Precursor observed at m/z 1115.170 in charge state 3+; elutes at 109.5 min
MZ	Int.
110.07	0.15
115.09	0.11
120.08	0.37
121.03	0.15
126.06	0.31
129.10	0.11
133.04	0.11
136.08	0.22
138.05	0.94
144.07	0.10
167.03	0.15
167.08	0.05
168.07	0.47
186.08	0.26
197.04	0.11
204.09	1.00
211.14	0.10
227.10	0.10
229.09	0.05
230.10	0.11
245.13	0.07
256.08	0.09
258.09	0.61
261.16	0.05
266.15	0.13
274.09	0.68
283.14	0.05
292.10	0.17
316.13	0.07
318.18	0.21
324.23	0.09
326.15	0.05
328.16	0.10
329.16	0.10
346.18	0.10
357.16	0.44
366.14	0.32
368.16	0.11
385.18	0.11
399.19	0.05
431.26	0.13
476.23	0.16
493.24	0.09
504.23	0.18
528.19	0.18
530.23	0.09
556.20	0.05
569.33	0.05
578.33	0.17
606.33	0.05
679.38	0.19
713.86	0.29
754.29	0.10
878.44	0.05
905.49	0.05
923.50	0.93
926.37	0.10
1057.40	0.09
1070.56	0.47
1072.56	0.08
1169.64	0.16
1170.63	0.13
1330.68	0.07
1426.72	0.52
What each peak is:
m/z 261.16: y2
m/z 318.18: y3
m/z 431.26: y4
m/z 578.33: y5
m/z 679.38: y6
m/z 923.50: y8
m/z 1070.56: y9
m/z 1169.64: y10
m/z 1426.72: y12
m/z 713.86: y12^2
m/z 368.16: b3
m/z 528.19: b4
m/z 754.29: b6
m/z 926.37: b8
m/z 1057.40: b9
m/z 129.10: y1-H2O
m/z 905.49: y8-H2O
m/z 229.09: internal-GGN
m/z 316.13: internal-GGNS
m/z 328.16: internal-VGGN
m/z 346.18: internal-PFT
m/z 357.16: internal-PC(cam)V
m/z 399.19: internal-PETA
m/z 493.24: internal-FPFT
m/z 504.23: internal-PC(cam)VF
m/z 530.23: internal-PETAM
m/z 606.33: internal-PFTFL
m/z 120.08: imm(F)
m/z 133.04: imm(C(cam))
m/z 136.08: imm(Y)
Best match: YGFC(cam)PETAMSTVGGNSEGAPC(cam)VFPFTFLGNK selected as M+1
Confidence: 90%
Mods: carbamidomethylation on C4 and carbamidomethylation on C21
Elemental formula: C149H216N36O46S3
Theoretical neutral mass: 3341.4832 Da
Matched intensity: 44%
Backbone bonds with an ion: 14 of 30
Precursor neutral mass: 3342.488 Da (M+1 peak)
Residues whose order the peaks leave open: Y1-F3, P5-E6, T7-A8, S10-A19, P20-C21, P24-F25, N30-K31

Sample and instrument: This sample is of Homo sapiens origin. Label-free quantitative proteomics of cerebrospinal fluid from patients with neuronopathic (type 3) Gaucher disease compared with age-matched controls, to find markers of brain pathology. Each subject's CSF was injected in technical triplicate. Sample conditions: material: cerebrospinal fluid; method: label-free nanoLC-MS/MS, Q Exactive DDA Top12. Fragmented using HCD.